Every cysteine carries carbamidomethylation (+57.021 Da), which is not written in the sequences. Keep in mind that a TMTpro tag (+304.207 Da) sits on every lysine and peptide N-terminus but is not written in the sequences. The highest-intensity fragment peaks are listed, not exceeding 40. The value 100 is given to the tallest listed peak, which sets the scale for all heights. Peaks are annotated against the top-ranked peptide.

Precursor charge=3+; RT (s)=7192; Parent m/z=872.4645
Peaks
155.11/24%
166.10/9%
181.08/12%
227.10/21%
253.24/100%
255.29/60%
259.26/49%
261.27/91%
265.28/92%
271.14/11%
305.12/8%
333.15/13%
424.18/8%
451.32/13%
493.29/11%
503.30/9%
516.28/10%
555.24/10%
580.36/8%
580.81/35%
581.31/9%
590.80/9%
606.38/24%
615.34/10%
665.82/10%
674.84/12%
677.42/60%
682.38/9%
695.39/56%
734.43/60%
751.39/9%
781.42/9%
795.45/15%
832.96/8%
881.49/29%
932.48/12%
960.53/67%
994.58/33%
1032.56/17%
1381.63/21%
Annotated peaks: 451.32 [y1] | 493.29 [b2] | 580.36 [y2] | 606.38 [b3] | 677.42 [b4] | 695.39 [y3] | 734.43 [b5] | 881.49 [y5] | 932.48 [y14-H2O²⁺] | 960.53 [b7] | 994.58 [y6]
Match: STIAGPEAESTCILSVDEK
Probability correct: 0.99
Mods: only the fixed ones | Precursor error: +2.3 ppm | Intensity explained: 35% | Neutral mass: 2614.372 Da | Order taken from the database: S1-T2, P6-E7, A8-I13, S15-V16

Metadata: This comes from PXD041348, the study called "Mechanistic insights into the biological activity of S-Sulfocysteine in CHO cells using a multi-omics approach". Taxonomy: Cricetulus griseus. The sample: run type: fraction series; strain: CHO-K1 GS; material: cells; extract: tryptic peptides, high pH reversed-phase fraction; fraction: fraction 2. Peptides were generated by digestion with trypsin. The instrument was timsTOF Pro.